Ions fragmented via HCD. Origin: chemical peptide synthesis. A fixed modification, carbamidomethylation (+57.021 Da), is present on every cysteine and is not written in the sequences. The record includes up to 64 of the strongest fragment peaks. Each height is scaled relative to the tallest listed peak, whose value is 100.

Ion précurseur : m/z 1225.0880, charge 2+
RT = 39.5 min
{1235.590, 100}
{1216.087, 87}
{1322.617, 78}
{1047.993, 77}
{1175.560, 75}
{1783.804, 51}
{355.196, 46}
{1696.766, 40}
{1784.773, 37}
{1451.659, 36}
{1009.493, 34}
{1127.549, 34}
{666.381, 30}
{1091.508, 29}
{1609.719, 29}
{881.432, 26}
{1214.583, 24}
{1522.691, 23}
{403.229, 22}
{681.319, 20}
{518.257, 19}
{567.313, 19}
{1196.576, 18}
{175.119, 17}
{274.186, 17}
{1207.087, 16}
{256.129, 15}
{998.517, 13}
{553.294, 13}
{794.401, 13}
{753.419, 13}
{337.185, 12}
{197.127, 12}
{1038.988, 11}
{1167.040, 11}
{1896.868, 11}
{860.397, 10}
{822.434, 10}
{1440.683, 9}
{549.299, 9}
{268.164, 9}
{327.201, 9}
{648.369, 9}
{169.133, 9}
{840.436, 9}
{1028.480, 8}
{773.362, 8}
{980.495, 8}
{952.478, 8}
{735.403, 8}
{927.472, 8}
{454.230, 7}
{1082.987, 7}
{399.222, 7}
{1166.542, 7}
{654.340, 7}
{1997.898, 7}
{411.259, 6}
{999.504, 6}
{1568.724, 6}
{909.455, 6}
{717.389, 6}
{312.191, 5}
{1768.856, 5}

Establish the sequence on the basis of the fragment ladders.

Taking the precursor at m/z 1225.0880 with its charge of 2+, we get a neutral mass of 2448.161 Da.

The y series goes from the C-terminus, and its starting value is water plus a proton (19.018):
y1 175.119: +156.101 = R
y2 274.186: +99.067 = V
y3 403.229: +129.043 = E
y4 518.257: +115.028 = D
y5 681.319: +163.062 = Y
y6 794.401: +113.082 = L/I
y7 881.432: +87.031 = S
y8 952.478: +71.046 = A
y9 1009.493: +57.015 = G
y11 1235.590: +226.097 = tentatively E + P, order unknown
y12 1322.617: +87.027 = S
y13 1451.659: +129.042 = E
y14 1522.691: +71.032 = A
y15 1609.719: +87.028 = S
y16 1696.766: +87.047 = S
y17 1783.804: +87.038 = S
What is left from the last y ion to MH+: 665.36 = a gap that this step does not resolve

For the b series, read from the N-terminus and start from a proton (1.007):
b2 197.127: +196.120 = tentatively P + V, order unknown
b3 268.164: +71.037 = A
b4 355.196: +87.032 = S
b6 553.294: +198.098 = tentatively P + T, order unknown
b7 666.381: +113.087 = L/I
b8 753.419: +87.038 = S
b9 840.436: +87.017 = S
b10 927.472: +87.036 = S
b11 998.517: +71.045 = A
b12 1127.549: +129.032 = E
b13 1214.583: +87.034 = S
b15 1440.683: +226.100 = tentatively E + P, order unknown
b ion 1568.724: +128.041 = tentatively Q, or A + G, order unknown
b ion 1768.856: +200.132 = tentatively L/I + S, or T + V, order unknown

Partial sequence: (196.120 Da)AS(198.098 Da)LSSSAES(226.100 Da)GASLYDEVR. Any L could be I.

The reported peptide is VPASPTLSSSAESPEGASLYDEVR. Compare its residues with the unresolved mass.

- VP: calculated 196.121, observed 196.120
- PT: calculated 198.100, observed 198.098
- PE: calculated 226.095, observed 226.100
The peptide's calculated mass is 2448.166 Da.

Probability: 0.99
Interpreted peaks:
* 1235.590 = y11
* 1216.087 = parent-H2O++
* 1322.617 = y12
* 1047.993 = y20++
* 1175.560 = y23++
* 1783.804 = y17
* 355.196 = b4
* 1696.766 = y16
* 1451.659 = y13
* 1009.493 = y9
* 1127.549 = b12
* 666.381 = b7
* 1091.508 = y21++
* 1609.719 = y15
* 881.432 = y7
* 1214.583 = b13
* 1522.691 = y14
* 403.229 = y3
* 681.319 = y5
* 518.257 = y4
* 567.313 = internal-PASPTL
* 1196.576 = b13-H2O
* 175.119 = y1
* 274.186 = y2
* 256.129 = internal-PAS
* 998.517 = b11
* 553.294 = b6
* 794.401 = y6
* 753.419 = b8
* 337.185 = b4-H2O
* 197.127 = b2
* 1038.988 = y20-H2O++
* 1167.040 = y23-NH3++
* 1896.868 = y18
* 822.434 = b9-H2O
* 1440.683 = b15
* 268.164 = b3
* 327.201 = a4
* 648.369 = b7-H2O
* 169.133 = a2
* 840.436 = b9
* 980.495 = b11-H2O
* 952.478 = y8
* 735.403 = b8-H2O
* 927.472 = b10
* 454.230 = internal-PASPT
* 1082.987 = y21-NH3++
* 399.222 = internal-SPTL
* 1166.542 = y23-H2O++
* 1997.898 = y19
* 1568.724 = b17
* 909.455 = b10-H2O
* 312.191 = internal-PTL
* 1768.856 = b19